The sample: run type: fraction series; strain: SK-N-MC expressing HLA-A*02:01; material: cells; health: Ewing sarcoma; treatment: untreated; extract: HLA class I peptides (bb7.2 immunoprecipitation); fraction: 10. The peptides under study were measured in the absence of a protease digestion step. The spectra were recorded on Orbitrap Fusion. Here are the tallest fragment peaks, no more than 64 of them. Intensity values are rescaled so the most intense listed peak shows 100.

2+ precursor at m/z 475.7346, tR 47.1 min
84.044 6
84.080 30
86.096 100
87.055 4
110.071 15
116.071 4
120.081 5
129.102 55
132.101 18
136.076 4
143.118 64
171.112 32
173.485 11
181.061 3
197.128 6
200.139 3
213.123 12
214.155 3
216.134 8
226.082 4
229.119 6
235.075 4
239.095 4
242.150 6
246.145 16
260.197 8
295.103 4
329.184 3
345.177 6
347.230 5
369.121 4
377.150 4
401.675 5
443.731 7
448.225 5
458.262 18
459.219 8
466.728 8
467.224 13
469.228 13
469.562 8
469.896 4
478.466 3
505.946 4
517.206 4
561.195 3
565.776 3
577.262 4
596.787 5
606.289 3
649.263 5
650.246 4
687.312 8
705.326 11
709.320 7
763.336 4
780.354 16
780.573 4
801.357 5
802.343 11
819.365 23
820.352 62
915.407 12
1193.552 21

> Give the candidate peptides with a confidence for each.
GLASM(+15.99)TQNL - 99%

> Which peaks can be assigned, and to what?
{"y1": 132.101, "y2": 246.145, "y6": 709.320, "y7": 780.354, "b2": 171.112, "b3": 242.150, "b4": 329.184, "b6": 577.262, "b7": 705.326, "b8": 819.365, "y2-NH3": 229.119, "y7-NH3": 763.336, "b7-H2O": 687.312, "b8-H2O": 801.357, "b8-NH3": 802.343, "a2": 143.118, "a3": 214.155, "precursor-CH4SO^2+": 443.731, "precursor-H2O^2+": 466.728, "precursor-NH3^2+": 467.224, "internal-SM(+15.99)": 235.075, "internal-M(+15.99)TQ": 377.150, "Q-NH3 immonium": 84.044, "L/I immonium": 86.096, "N immonium": 87.055}

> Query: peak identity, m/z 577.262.
The peak at m/z 577.262 belongs to b6, i.e. the first 6 residues (GLASMT), charge 1+.

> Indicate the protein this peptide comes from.
Transmembrane protein 161A (TMEM161A, Q9NX61), residues 199 to 207.